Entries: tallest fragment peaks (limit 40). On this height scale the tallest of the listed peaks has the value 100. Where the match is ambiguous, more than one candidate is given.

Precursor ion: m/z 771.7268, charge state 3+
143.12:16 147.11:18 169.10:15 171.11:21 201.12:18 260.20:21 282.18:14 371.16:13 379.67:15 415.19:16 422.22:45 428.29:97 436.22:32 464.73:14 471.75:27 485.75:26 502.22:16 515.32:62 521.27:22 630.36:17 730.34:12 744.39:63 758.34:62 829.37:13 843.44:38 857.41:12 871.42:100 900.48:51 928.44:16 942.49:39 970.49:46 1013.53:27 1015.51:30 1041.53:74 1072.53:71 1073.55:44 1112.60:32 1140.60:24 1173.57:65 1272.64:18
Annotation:
  147.11 y1 +K
  260.20 y2 +L
  428.29 y4 +PA
  515.32 y5 +S
  744.39 y7 +ND
  900.48 y9 +GV
  1015.51 y10 +D
  1072.53 y11 +G
  1173.57 y12 +T
  1272.64 y13 +V
  502.22 b4
  758.34 b7 +QGA
  379.67 b7++
  871.42 b8 +I
  436.22 b8++
  970.49 b9 +V
  485.75 b9++
  1041.53 b10 +A
  521.27 b10++
  1140.60 b11 +V
  371.16 b7-NH3++
  730.34 a7
  1013.53 a10
  1112.60 a11
  143.12 internal VA-CO
  169.10 internal PA
  171.11 internal VA
  201.12 internal VT
  282.18 internal PAL
Best match: GC[Carbamidomethyl]QRQGAIVAVTGDGVNDSPALK, probability 0.99
Molecular formula: C95H161N31O34S
Error: +1.8 ppm
Share of listed intensity explained: 79%
Bonds covered: 14 of 22
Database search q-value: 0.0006
Precursor neutral mass: 2312.159 Da
Order not shown by the fragments: G1-R4, Q5-A7, G15-V16, N17-D18, P20-A21

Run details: Species sampled: Equus caballus. The enzyme used for digestion was trypsin. The method of fragmentation was HCD.